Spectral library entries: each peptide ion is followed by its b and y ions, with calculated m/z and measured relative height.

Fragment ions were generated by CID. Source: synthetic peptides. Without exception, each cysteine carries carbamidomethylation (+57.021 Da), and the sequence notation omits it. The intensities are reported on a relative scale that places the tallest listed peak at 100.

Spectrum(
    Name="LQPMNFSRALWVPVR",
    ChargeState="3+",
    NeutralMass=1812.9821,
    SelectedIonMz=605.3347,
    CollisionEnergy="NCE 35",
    peaks=[(786.927,100,"y13++"),(242.150,7,"b2+"),(656.388,4,"y5+"),(579.808,3,"b10++"),(672.848,2,"b11++"),(672.880,2,"y11++"),(722.382,2,"b12++"),(738.401,1,"y12++"),(523.266,1,"b9++"),(470.243,1,"b4+"),(470.309,1,"y4+"),(371.240,1,"y3+"),(498.809,1,"y8++"),(584.286,1,"b5+"),(769.472,1,"y6+"),(487.747,1,"b8++"),(542.325,1,"y9++"),(731.354,1,"b6+"),(615.859,1,"y10++"),(820.443,1,"b14++"),(328.698,1,"y5++"),(840.509,1,"y7+"),(770.908,1,"b13++"),(1158.609,1,"b10+"),(385.240,1,"y6++"),(1045.525,1,"b9+"),(235.658,1,"y4++"),(974.488,1,"b8+"),(996.610,1,"y8+"),(274.187,1,"y2+"),(186.124,1,"y3++"),(175.119,1,"y1+"),(339.203,1,"b3+"),(1344.754,1,"y11+"),(1230.711,1,"y10+")]
)

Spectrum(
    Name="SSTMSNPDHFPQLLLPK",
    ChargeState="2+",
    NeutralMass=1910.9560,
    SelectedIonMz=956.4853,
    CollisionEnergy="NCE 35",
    peaks=[(1668.805,100,"b15+"),(1304.736,53,"y11+"),(1104.442,39,"b10+"),(808.529,38,"y7+"),(753.409,34,"y13++"),(1555.721,31,"b14+"),(778.364,25,"b14++"),(1092.656,24,"y9+"),(869.453,21,"y15++"),(834.906,17,"b15++"),(721.822,12,"b13++"),(665.280,9,"b12++"),(883.433,8,"b16++"),(1442.637,8,"b13+"),(818.929,8,"y14++"),(608.234,7,"b6+"),(357.250,7,"y3+"),(705.287,6,"b7+"),(652.872,5,"y11++"),(470.334,5,"y4+"),(1329.553,5,"b12+"),(1505.811,5,"y13+"),(552.724,5,"b10++"),(546.832,4,"y9++"),(820.314,4,"b8+"),(407.159,4,"b4+"),(479.190,4,"b9++"),(1418.779,4,"y12+"),(601.251,3,"b11++"),(711.476,3,"y6+"),(1207.683,3,"y10+"),(583.418,3,"y5+"),(604.345,2,"y10++"),(1201.494,2,"b11+"),(494.192,1,"b5+"),(478.302,1,"y8++"),(1737.899,1,"y15+"),(1765.858,1,"b16+")]
)

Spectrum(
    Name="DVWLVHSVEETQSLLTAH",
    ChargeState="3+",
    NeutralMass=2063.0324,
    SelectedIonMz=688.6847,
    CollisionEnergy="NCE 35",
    peaks=[(868.946,100,"b15++"),(641.362,55,"y6+"),(755.862,49,"b13++"),(648.317,44,"b11++"),(812.404,40,"b14++"),(441.246,39,"y4+"),(554.330,30,"y5+"),(328.162,25,"y3+"),(919.470,24,"b16++"),(925.476,23,"y16++"),(712.346,18,"b12++"),(769.420,16,"y7+"),(1065.536,12,"b9+"),(657.830,11,"y12++"),(597.793,11,"b10++"),(1194.579,11,"b10+"),(936.494,11,"b8+"),(832.436,7,"y15++"),(533.272,7,"b9++"),(613.334,7,"b5+"),(775.894,6,"y14++"),(954.989,6,"b17++"),(614.314,6,"y11++"),(564.780,5,"y10++"),(514.266,5,"b4+"),(837.425,4,"b7+"),(726.360,4,"y13++"),(401.182,4,"b3+"),(227.114,4,"y2+"),(435.738,4,"y8++"),(750.393,4,"b6+"),(999.511,3,"y9+"),(1295.627,3,"b11+"),(500.259,3,"y9++"),(1128.553,2,"y10+"),(468.751,2,"b8++"),(419.216,2,"b7++"),(215.103,2,"b2+"),(385.214,2,"y7++"),(321.184,1,"y6++"),(1423.685,1,"b12+"),(1227.622,1,"y11+"),(1510.717,1,"b13+"),(1623.801,1,"b14+")]
)

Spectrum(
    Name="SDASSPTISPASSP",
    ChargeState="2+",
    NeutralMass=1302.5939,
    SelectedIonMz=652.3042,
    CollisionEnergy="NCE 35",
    peaks=[(545.220,100,"b6+"),(545.257,100,"y6+"),(759.352,59,"b8+"),(759.388,59,"y8+"),(458.225,34,"y5+"),(1188.538,30,"b13+"),(856.441,28,"y9+"),(846.384,17,"b9+"),(1101.506,13,"b12+"),(1101.542,13,"y12+"),(1014.474,10,"b11+"),(448.167,8,"b5+"),(203.066,6,"b2+"),(203.103,6,"y2+"),(646.268,4,"b7+"),(943.437,3,"b10+"),(943.473,3,"y10+"),(274.103,3,"b3+"),(1030.505,2,"y11+"),(290.135,1,"y3+"),(361.135,1,"b4+"),(361.172,1,"y4+"),(658.341,1,"y7+")]
)

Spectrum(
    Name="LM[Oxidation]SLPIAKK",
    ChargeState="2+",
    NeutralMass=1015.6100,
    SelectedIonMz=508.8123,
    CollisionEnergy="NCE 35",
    peaks=[(756.498,100,"y7+"),(556.382,47,"y5+"),(452.270,36,"y8++"),(669.466,11,"y6+"),(261.127,11,"b2+"),(348.159,10,"b3+"),(459.329,8,"y4+"),(461.243,6,"b4+"),(346.245,5,"y3+"),(378.753,4,"y7++"),(870.512,4,"b8+"),(742.417,4,"b7+"),(275.208,4,"y2+"),(671.380,2,"b6+"),(903.533,2,"y8+"),(147.113,1,"y1+"),(278.694,1,"y5++"),(435.760,1,"b8++"),(558.296,1,"b5+"),(335.237,1,"y6++"),(230.168,1,"y4++")]
)

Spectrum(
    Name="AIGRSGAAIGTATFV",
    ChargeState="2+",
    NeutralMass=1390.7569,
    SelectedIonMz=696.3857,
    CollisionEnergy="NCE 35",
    peaks=[(797.463,100,"b9+"),(637.846,44,"b14++"),(595.309,42,"y6+"),(1026.569,36,"b12+"),(1127.617,36,"b13+"),(564.312,28,"b13++"),(955.532,24,"b11+"),(684.379,24,"b8+"),(478.270,18,"b11++"),(604.325,17,"y13++"),(613.342,17,"b7+"),(265.155,15,"y2+"),(708.393,13,"y7+"),(854.484,11,"b10+"),(366.202,10,"y3+"),(779.430,9,"y8+"),(1207.643,6,"y13+"),(513.788,6,"b12++"),(437.239,6,"y4+"),(542.305,5,"b6+"),(398.251,5,"b4+"),(538.287,4,"y5+"),(994.520,4,"y11+"),(485.283,3,"b5+"),(575.814,2,"y12++"),(907.488,2,"y10+"),(850.467,1,"y9+"),(660.867,1,"y14++"),(399.235,1,"b9++"),(1274.685,1,"b14+"),(1150.621,1,"y12+"),(242.150,1,"b3+"),(307.174,1,"b7++")]
)

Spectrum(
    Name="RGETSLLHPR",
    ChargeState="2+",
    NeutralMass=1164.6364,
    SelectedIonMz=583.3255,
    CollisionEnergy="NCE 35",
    peaks=[(894.479,100,"b8+"),(1009.543,47,"y9+"),(823.478,39,"y7+"),(757.420,33,"b7+"),(272.172,33,"y2+"),(343.172,21,"b3+"),(505.275,17,"y9++"),(991.532,16,"b9+"),(266.130,15,"b5++"),(522.315,14,"y4+"),(447.743,13,"b8++"),(175.119,13,"y1+"),(409.231,13,"y3+"),(644.336,10,"b6+"),(722.431,9,"y6+"),(952.521,9,"y8+"),(531.252,8,"b5+"),(635.399,6,"y5+"),(496.270,6,"b9++"),(444.220,5,"b4+"),(214.130,2,"b2+"),(476.764,2,"y8++"),(379.214,2,"b7++"),(412.243,1,"y7++"),(322.672,1,"b6++")]
)

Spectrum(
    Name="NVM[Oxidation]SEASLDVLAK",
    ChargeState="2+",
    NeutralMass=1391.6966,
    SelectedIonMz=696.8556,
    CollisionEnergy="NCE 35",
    peaks=[(590.300,100,"y11++"),(816.483,90,"y8+"),(1179.593,89,"y11+"),(1032.557,78,"y10+"),(745.445,57,"y7+"),(639.834,36,"y12++"),(577.229,32,"b5+"),(545.329,29,"y5+"),(945.525,29,"y9+"),(648.266,28,"b6+"),(361.154,25,"b3+"),(658.413,23,"y6+"),(1062.477,21,"b10+"),(1175.561,20,"b11+"),(331.234,17,"y3+"),(1246.598,15,"b12+"),(430.302,13,"y4+"),(735.298,11,"b7+"),(848.382,11,"b8+"),(963.409,9,"b9+"),(214.119,9,"b2+"),(448.186,7,"b4+"),(218.150,7,"y2+"),(373.226,2,"y7++"),(473.266,2,"y9++"),(516.782,1,"y10++"),(329.710,1,"y6++")]
)